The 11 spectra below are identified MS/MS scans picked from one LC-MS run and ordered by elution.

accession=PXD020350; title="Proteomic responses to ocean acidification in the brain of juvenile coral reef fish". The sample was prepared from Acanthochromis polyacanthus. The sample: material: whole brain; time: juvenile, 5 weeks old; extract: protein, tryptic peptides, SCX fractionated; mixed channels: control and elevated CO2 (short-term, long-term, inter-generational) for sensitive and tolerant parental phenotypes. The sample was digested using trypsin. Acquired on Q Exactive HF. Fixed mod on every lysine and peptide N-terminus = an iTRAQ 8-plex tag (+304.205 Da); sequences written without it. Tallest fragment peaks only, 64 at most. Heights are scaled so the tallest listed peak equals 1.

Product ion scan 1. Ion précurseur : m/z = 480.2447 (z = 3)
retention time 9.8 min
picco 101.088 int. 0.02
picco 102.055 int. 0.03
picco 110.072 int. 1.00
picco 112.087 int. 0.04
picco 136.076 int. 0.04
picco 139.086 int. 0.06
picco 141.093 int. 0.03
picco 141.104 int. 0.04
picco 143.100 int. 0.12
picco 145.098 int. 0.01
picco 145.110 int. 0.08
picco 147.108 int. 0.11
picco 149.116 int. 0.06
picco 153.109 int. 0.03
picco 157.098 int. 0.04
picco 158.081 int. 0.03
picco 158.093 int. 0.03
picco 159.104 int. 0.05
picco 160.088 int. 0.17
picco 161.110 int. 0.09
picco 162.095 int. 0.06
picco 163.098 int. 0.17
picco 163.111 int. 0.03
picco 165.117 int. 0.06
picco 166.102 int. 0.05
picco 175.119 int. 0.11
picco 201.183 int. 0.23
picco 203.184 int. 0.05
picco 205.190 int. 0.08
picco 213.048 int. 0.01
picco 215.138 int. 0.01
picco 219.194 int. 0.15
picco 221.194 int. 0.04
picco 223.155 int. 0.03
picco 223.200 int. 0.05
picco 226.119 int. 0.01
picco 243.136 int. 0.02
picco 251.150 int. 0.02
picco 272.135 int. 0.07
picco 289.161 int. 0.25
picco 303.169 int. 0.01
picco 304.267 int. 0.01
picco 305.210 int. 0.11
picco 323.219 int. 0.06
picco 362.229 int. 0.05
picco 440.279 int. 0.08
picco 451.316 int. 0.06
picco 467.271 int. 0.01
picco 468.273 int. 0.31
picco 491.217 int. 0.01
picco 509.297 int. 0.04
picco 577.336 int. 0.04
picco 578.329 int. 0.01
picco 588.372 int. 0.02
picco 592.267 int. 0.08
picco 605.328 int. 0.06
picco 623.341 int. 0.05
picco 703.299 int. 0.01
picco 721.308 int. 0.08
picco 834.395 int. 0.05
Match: YHLETSDNR - high, 99%
Bond coverage: 7 of 8
Species: Acanthochromis polyacanthus
Measured neutral mass: 1437.712 Da
Fragment ions:
175.119 y1
289.161 y2
491.217 y4
592.267 y5
721.308 y6
834.395 y7
468.273 b1
605.328 b2
303.169 b2²⁺
158.093 y1-NH3
272.135 y2-NH3
703.299 y6-H2O
440.279 a1
577.336 a2
223.155 internal HL-CO
251.150 internal HL
102.055 imm. E
110.072 imm. H
112.087 imm. R-NH3
136.076 imm. Y
305.210 tag ion

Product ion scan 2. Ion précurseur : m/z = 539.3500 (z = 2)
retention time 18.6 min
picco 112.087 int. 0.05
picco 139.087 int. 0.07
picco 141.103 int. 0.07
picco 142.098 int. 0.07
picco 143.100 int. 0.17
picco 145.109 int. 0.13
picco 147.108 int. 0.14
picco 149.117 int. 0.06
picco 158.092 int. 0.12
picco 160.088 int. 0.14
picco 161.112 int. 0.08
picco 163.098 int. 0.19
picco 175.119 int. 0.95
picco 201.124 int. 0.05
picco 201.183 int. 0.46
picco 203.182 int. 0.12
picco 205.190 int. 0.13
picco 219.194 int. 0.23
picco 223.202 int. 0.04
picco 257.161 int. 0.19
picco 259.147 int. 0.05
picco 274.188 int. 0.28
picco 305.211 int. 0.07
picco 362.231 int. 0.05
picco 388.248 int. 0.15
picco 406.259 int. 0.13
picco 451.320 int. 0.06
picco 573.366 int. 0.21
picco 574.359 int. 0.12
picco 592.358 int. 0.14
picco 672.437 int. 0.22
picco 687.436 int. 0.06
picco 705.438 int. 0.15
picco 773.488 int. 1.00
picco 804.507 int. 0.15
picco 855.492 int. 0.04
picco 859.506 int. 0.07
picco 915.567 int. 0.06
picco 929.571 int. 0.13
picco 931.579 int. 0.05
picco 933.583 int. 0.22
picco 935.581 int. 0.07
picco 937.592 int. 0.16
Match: TVSIVVR - high, 99%
Bond coverage: 6 of 6
Measured neutral mass: 1076.685 Da
Fragment ions:
175.119 y1
274.188 y2
573.366 y5
672.437 y6
406.259 b1
592.358 b3
705.438 b4
804.507 b5
158.092 y1-NH3
257.161 y2-NH3
574.359 b3-H2O
687.436 b4-H2O
112.087 imm. R-NH3
305.211 tag ion

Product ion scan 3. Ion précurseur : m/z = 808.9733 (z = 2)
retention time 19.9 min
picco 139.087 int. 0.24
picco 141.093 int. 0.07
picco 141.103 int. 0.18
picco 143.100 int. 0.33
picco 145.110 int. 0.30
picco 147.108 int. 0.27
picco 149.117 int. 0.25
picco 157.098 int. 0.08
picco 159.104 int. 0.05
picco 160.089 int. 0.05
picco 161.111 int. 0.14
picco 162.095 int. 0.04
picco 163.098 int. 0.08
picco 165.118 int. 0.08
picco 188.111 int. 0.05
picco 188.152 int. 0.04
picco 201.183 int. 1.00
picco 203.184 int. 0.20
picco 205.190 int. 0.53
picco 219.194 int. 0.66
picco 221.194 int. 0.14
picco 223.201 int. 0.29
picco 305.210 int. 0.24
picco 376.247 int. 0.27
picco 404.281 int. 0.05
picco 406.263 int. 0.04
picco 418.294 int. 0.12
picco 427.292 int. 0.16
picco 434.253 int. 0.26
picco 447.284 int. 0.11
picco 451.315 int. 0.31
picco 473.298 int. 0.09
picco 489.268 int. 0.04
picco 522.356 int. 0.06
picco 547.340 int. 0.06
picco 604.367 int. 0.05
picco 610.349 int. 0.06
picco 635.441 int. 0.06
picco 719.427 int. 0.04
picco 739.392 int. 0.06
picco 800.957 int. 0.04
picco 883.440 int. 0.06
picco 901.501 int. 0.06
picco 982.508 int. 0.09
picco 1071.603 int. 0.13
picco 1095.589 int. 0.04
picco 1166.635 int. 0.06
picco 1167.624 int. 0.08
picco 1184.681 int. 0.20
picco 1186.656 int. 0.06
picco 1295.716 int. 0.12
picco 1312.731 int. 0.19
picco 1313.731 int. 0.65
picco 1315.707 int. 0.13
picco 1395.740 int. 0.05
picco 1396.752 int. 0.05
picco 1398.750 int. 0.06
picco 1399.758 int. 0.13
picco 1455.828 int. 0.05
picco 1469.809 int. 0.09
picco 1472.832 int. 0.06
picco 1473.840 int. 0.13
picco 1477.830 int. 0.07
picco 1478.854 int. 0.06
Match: AAYESGVLAK - fairly high, 90%
Bond coverage: 8 of 9
Measured neutral mass: 1615.932 Da
Fragment ions:
451.315 y1
522.356 y2
635.441 y3
376.247 b1
447.284 b2
610.349 b3
739.392 b4
883.440 b6
982.508 b7
1095.589 b8
1166.635 b9
305.210 tag ion

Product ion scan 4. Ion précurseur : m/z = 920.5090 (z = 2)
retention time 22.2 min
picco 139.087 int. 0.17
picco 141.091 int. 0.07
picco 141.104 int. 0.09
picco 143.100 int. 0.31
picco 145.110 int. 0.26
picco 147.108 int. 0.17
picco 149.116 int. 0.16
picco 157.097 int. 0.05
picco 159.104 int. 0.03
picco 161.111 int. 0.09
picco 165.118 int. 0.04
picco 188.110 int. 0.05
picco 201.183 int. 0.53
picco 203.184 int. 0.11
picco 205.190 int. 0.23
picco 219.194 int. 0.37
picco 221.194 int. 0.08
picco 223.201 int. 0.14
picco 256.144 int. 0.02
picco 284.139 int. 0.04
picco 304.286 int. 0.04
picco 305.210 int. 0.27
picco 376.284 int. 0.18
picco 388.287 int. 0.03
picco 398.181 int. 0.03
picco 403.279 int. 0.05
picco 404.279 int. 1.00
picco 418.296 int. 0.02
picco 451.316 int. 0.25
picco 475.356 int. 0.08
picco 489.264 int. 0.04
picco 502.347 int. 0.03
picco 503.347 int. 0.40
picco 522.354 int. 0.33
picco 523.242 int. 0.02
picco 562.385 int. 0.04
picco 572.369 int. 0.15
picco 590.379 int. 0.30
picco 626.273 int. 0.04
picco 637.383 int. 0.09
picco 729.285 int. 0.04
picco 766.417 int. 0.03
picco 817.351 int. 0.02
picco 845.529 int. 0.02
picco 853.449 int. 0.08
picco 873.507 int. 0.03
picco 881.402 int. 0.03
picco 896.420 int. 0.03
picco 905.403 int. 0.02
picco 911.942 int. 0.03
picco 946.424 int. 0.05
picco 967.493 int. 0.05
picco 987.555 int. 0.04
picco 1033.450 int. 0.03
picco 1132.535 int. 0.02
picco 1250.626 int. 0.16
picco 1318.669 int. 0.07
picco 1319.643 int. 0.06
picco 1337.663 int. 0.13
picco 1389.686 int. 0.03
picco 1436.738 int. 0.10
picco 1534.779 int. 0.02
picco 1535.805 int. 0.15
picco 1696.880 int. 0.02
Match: VVSPWNSEDAK - high, 99%
Bond coverage: 9 of 10
Measured neutral mass: 1839.003 Da
Fragment ions:
451.316 y1
522.354 y2
637.383 y3
766.417 y4
853.449 y5
967.493 y6
1250.626 y8
1337.663 y9
1436.738 y10
404.279 b1
503.347 b2
590.379 b3
873.507 b5
987.555 b6
1318.669 b9
1389.686 b10
1319.643 y9-H2O
572.369 b3-H2O
376.284 a1
475.356 a2
562.385 a3
256.144 internal PW-CO
284.139 internal PW
398.181 internal PWN
729.285 internal PWNSED
305.210 tag ion

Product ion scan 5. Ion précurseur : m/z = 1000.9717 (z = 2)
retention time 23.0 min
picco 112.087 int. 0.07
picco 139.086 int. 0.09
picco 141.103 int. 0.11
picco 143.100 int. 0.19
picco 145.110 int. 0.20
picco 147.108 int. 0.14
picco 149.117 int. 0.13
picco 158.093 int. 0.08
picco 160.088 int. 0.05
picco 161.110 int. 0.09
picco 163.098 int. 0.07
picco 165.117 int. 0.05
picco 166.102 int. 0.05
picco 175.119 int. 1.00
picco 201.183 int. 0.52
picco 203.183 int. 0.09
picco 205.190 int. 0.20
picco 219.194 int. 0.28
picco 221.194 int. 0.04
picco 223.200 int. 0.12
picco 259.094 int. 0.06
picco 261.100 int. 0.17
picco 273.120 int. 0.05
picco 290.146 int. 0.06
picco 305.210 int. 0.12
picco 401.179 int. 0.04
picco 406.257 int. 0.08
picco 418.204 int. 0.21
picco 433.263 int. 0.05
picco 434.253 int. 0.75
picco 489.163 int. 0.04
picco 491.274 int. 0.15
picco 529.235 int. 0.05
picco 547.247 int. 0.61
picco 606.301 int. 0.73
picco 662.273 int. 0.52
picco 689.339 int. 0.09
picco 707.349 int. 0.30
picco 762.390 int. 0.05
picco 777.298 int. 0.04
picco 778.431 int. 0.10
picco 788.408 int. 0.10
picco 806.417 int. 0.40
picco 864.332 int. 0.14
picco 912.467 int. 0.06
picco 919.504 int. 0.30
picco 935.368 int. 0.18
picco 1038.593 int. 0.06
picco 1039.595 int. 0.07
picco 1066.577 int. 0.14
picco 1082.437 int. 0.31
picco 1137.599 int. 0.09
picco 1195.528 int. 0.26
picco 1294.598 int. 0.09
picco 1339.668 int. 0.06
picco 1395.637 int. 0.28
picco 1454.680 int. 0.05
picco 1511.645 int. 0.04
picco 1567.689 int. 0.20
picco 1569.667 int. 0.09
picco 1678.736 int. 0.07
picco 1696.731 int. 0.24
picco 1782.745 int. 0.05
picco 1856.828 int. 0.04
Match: EGDTVIFASDDEQDR - high, 99%
Bond coverage: 14 of 14
Measured neutral mass: 1999.929 Da
Fragment ions:
175.119 y1
290.146 y2
418.204 y3
547.247 y4
662.273 y5
777.298 y6
864.332 y7
935.368 y8
1082.437 y9
1195.528 y10
1294.598 y11
1395.637 y12
1567.689 y14
434.253 b1
491.274 b2
606.301 b3
707.349 b4
806.417 b5
919.504 b6
1066.577 b7
1137.599 b8
1339.668 b10
1454.680 b11
158.093 y1-NH3
273.120 y2-NH3
401.179 y3-NH3
529.235 y4-H2O
689.339 b4-H2O
788.408 b5-H2O
406.257 a1
112.087 imm. R-NH3
305.210 tag ion

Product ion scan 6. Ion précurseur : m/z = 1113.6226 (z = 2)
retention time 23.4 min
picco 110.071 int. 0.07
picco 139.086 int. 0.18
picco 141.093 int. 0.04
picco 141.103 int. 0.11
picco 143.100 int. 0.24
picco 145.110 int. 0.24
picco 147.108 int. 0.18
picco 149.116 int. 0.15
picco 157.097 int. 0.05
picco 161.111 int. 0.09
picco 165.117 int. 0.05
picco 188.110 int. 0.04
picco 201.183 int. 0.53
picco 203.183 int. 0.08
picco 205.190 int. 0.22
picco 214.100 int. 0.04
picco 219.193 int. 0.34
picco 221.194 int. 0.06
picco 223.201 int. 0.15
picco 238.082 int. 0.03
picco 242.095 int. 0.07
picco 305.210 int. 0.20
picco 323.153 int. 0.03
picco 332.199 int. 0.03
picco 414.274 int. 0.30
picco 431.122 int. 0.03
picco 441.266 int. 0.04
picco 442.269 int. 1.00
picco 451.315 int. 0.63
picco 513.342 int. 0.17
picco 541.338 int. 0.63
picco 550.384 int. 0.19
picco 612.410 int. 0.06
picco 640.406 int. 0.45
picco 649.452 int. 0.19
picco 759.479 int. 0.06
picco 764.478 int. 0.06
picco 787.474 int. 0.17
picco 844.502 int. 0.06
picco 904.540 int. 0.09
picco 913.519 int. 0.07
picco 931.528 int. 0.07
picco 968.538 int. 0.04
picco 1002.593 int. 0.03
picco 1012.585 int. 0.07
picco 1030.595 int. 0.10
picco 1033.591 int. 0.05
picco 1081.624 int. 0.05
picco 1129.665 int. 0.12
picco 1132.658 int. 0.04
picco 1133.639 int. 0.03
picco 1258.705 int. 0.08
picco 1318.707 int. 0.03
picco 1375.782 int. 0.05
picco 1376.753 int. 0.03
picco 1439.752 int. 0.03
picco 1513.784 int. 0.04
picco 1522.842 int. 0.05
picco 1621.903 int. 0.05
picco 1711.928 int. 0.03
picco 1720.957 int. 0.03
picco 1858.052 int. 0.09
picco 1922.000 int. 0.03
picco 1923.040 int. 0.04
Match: HVVFGSVVEGM[+15.9949]DVVK - high, 99%
Bond coverage: 13 of 14
Measured neutral mass: 2225.231 Da
Fragment ions:
451.315 y1
550.384 y2
649.452 y3
764.478 y4
968.538 y6
442.269 b1
541.338 b2
640.406 b3
787.474 b4
844.502 b5
931.528 b6
1030.595 b7
1129.665 b8
1258.705 b9
904.540 y6-CH4SO
1522.842 y12-CH4SO
1621.903 y13-CH4SO
913.519 b6-H2O
1012.585 b7-H2O
1513.784 b12-CH4SO
1711.928 b14-CH4SO
414.274 a1
513.342 a2
612.410 a3
759.479 a4
1002.593 a7
1081.624 p-CH4SO²⁺
110.071 imm. H
305.210 tag ion

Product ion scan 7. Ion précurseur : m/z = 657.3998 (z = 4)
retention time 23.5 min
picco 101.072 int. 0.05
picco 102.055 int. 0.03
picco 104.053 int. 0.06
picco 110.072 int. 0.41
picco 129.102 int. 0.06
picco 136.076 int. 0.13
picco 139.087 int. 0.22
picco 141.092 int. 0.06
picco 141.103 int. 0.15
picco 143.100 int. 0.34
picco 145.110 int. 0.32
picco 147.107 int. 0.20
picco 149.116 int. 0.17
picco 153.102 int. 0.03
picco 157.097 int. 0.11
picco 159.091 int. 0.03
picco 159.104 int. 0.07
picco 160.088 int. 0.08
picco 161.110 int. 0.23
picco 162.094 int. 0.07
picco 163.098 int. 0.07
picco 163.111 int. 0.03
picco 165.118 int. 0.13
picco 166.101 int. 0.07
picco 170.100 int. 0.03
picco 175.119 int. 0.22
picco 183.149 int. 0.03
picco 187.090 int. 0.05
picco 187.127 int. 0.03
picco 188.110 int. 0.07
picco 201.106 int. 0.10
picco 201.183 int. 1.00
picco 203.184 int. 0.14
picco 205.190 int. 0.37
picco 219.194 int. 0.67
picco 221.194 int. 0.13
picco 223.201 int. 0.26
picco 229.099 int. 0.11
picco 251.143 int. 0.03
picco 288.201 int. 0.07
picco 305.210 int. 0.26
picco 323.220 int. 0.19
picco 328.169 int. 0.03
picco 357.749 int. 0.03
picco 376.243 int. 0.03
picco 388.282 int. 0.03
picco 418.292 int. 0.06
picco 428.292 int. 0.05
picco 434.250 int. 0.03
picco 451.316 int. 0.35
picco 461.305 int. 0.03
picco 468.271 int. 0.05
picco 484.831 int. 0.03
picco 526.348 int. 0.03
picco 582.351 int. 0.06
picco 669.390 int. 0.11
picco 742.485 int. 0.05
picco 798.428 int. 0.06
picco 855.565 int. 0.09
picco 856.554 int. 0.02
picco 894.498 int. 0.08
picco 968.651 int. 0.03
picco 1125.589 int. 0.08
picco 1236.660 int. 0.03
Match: RAPILITKPMVESMK - fairly high, 90%
Bond coverage: 9 of 14
Species: Acanthochromis polyacanthus
Measured neutral mass: 2625.570 Da
Fragment ions:
451.316 y1
582.351 y2
669.390 y3
798.428 y4
1125.589 y7
461.305 b1
742.485 b4
855.565 b5
428.292 b5²⁺
968.651 b6
484.831 b6²⁺
526.348 b7-H2O²⁺
856.554 b10-H2O²⁺
102.055 imm. E
104.053 imm. M
305.210 tag ion

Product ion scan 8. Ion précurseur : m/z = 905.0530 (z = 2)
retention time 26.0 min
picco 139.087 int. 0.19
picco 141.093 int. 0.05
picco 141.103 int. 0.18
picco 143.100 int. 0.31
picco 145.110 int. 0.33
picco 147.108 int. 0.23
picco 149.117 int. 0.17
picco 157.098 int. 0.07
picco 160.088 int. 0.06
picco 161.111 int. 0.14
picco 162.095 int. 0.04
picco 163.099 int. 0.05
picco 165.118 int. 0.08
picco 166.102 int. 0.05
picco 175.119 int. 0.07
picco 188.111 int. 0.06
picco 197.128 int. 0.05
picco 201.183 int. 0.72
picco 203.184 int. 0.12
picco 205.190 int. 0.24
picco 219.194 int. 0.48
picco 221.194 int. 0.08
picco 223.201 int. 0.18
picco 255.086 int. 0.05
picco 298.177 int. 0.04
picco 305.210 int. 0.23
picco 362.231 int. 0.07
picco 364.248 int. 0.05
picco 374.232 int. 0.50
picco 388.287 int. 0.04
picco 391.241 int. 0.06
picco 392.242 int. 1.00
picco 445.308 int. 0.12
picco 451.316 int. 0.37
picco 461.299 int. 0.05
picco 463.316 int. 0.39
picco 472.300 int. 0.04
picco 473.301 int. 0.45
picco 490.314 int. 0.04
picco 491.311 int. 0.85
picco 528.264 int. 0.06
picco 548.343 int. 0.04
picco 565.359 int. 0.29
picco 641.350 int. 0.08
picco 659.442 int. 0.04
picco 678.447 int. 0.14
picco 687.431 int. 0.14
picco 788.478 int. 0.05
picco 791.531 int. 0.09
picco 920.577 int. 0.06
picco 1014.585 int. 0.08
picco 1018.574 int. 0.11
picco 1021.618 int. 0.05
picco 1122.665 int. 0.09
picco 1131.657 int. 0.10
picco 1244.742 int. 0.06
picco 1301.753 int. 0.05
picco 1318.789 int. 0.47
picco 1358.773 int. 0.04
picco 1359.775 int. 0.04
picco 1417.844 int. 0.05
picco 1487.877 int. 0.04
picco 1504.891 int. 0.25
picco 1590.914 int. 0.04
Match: SVPVTTELLNK - high, 99%
Bond coverage: 9 of 10
Species: Acanthochromis polyacanthus
Measured neutral mass: 1808.091 Da
Fragment ions:
451.316 y1
565.359 y2
678.447 y3
791.531 y4
920.577 y5
1021.618 y6
1122.665 y7
1318.789 y9
1417.844 y10
392.242 b1
491.311 b2
687.431 b4
788.478 b5
1018.574 b7
1131.657 b8
1244.742 b9
1358.773 b10
548.343 y2-NH3
1301.753 y9-NH3
473.301 b2-H2O
364.248 a1
463.316 a2
659.442 a4
197.128 internal VP
298.177 internal PVT
528.264 internal PVTTE
641.350 internal PVTTEL
305.210 tag ion
1359.775 b10 M+1

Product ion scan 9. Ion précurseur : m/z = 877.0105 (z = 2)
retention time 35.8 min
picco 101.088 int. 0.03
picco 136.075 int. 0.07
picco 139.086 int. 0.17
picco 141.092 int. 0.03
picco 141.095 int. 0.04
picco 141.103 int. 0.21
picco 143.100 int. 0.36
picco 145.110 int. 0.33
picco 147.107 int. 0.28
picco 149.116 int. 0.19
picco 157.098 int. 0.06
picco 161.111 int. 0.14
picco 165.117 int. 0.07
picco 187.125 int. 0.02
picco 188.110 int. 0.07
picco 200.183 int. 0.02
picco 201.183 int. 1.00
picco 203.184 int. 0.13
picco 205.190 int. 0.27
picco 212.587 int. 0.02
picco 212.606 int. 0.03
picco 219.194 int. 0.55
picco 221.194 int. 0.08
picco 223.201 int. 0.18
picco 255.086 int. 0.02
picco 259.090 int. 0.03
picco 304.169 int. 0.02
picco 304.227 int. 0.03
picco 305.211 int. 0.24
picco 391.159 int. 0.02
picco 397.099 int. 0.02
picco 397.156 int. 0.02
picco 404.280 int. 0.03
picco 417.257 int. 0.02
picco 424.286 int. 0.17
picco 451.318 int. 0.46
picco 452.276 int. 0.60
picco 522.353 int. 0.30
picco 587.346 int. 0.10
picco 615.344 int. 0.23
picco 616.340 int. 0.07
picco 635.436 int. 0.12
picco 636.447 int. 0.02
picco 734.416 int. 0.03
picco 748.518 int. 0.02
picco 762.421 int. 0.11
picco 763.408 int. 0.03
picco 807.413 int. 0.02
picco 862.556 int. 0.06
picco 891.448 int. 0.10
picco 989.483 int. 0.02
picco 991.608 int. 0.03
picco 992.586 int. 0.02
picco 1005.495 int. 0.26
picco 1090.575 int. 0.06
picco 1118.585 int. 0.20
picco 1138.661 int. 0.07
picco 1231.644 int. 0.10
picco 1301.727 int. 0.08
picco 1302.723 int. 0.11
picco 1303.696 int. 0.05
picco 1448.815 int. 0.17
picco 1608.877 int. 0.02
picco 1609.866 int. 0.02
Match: FYFENLLAK - high, 99%
Bond coverage: 8 of 8
Species: Acanthochromis polyacanthus
Measured neutral mass: 1752.006 Da
Fragment ions:
451.318 y1
522.353 y2
635.436 y3
748.518 y4
862.556 y5
991.608 y6
1138.661 y7
1301.727 y8
452.276 b1
615.344 b2
762.421 b3
891.448 b4
1005.495 b5
1118.585 b6
1231.644 b7
1302.723 b8
424.286 a1
587.346 a2
734.416 a3
1090.575 a6
391.159 internal FEN
136.075 imm. Y
305.211 tag ion

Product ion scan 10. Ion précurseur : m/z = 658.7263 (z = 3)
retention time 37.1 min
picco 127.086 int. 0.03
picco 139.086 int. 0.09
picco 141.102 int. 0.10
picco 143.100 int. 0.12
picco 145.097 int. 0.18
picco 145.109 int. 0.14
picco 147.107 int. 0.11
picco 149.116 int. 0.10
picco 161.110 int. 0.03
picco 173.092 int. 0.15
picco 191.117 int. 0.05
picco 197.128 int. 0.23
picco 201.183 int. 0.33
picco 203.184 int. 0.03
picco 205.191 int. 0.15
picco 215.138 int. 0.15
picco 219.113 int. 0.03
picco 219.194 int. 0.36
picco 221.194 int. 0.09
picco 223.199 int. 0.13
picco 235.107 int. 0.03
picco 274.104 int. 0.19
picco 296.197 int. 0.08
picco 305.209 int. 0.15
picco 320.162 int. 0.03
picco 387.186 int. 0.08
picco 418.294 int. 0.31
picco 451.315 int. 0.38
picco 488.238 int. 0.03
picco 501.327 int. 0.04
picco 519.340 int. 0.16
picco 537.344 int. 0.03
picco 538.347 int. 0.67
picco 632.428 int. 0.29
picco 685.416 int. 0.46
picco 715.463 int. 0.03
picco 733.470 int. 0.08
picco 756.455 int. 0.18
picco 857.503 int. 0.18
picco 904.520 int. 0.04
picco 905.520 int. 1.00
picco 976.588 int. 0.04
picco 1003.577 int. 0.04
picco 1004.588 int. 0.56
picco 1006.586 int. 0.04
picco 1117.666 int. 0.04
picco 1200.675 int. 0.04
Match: LTLTGDVITAFSK - high, 99%
Bond coverage: 11 of 12
Measured neutral mass: 1973.157 Da
Fragment ions:
451.315 y1
538.347 y2
685.416 y3
756.455 y4
857.503 y5
418.294 b1
519.340 b2
632.428 b3
733.470 b4
905.520 b6
1004.588 b7
1117.666 b8
501.327 b2-H2O
715.463 b4-H2O
976.588 a7
145.097 internal TA-CO
173.092 internal TA
191.117 internal AF-CO
197.128 internal TL-H2O
215.138 internal TL
219.113 internal AF
235.107 internal FS
274.104 internal TGD
387.186 internal LTGD
305.209 tag ion

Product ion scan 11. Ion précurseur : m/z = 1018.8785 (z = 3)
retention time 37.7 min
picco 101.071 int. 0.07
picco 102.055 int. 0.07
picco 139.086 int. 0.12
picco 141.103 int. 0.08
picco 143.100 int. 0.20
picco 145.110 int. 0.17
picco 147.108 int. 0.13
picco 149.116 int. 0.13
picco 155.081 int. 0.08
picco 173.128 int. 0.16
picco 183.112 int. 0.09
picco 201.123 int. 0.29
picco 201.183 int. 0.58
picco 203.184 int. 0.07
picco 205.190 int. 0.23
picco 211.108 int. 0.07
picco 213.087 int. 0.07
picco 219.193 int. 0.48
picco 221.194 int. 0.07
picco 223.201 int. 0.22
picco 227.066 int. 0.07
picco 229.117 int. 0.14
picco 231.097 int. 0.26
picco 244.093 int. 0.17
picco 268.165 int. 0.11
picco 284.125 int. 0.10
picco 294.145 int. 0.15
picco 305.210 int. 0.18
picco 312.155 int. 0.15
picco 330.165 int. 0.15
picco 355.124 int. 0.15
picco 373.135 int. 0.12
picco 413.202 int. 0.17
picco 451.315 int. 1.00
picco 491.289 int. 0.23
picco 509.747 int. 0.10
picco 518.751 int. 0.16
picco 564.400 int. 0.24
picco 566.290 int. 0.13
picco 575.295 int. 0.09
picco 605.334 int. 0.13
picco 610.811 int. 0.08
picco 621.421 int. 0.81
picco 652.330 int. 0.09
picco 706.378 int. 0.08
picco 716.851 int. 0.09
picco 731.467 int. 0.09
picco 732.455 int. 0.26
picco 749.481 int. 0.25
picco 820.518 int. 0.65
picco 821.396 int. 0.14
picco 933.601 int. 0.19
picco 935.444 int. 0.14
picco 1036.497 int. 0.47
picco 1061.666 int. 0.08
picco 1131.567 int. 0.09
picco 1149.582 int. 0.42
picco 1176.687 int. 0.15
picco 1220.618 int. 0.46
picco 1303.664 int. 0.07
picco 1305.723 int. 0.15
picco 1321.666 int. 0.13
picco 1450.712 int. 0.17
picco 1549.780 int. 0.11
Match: WNTDNTLATEVTVEDQLAQGLK - high, 99%
Bond coverage: 19 of 21
Measured neutral mass: 3053.614 Da
Fragment ions:
451.315 y1
564.400 y2
621.421 y3
749.481 y4
820.518 y5
933.601 y6
1061.666 y7
1176.687 y8
1305.723 y9
491.289 b1
605.334 b2
706.378 b3
935.444 b5
1036.497 b6
1149.582 b7
1220.618 b8
1321.666 b9
1450.712 b10
1549.780 b11
731.467 y4-H2O
732.455 y4-NH3
1131.567 b7-H2O
1303.664 b9-H2O
173.128 internal VT-CO
183.112 internal VT-H2O
201.123 internal VT
211.108 internal EV-H2O
213.087 internal TE-H2O
229.117 internal EV
231.097 internal TE
244.093 internal DQ
312.155 internal TEV-H2O
330.165 internal TEV
355.124 internal EDQ-H2O
373.135 internal EDQ
101.071 imm. Q
102.055 imm. E
305.210 tag ion